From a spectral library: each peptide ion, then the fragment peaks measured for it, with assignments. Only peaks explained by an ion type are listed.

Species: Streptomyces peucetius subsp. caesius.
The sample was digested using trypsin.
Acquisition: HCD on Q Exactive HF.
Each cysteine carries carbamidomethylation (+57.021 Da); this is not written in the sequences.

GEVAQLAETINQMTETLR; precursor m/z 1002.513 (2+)
143.118/12 <int VA-CO>;
159.077/13 <a2>;
171.113/19 <int VA>;
175.119/44 <y1>;
185.129/11 <int LA>;
187.072/41 <b2>;
200.103/29 <int AQ>;
201.124/22 <int EV-CO>;
229.119/11 <int EV>;
242.151/16 <int QL>;
258.146/11 <a3>;
286.140/56 <b3>;
299.172/23 <int VAQ>;
300.157/11 <int EVA>;
313.189/17 <int AQL>;
357.178/28 <b4>;
389.251/20 <y3>;
619.343/19 <y5>;
750.385/15 <y6>;
992.486/45 <y8>;
1105.571/35 <y9>;
1206.620/49 <y10>;
1335.661/50 <y11>;
1389.672/11 <y12-NH3>;
1406.695/100 <y12>;
1519.783/47 <y13>;
1630.801/12 <y14-NH3>
Match confidence: secure, 99%

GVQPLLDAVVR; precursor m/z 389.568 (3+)
84.045/24 <Q-NH3 immonium>;
86.097/100 <L/I immonium>;
101.071/36 <Q immonium>;
129.102/78 <a2>;
157.098/32 <b2>;
159.077/13 <int DA-CO>;
175.119/68 <y1>;
183.150/16 <int PL-CO>;
187.071/9 <int DA>;
211.144/17 <int PL>;
257.161/19 <a3>;
274.187/49 <y2>;
285.156/22 <b3>;
373.256/37 <y3>;
382.210/12 <b4>;
439.258/14 <int PLLD>;
444.289/47 <y4>;
496.800/10 <y9-H2O++>;
559.322/49 <y5>;
672.404/10 <y6>;
785.491/12 <y7>
Match confidence: secure, 99%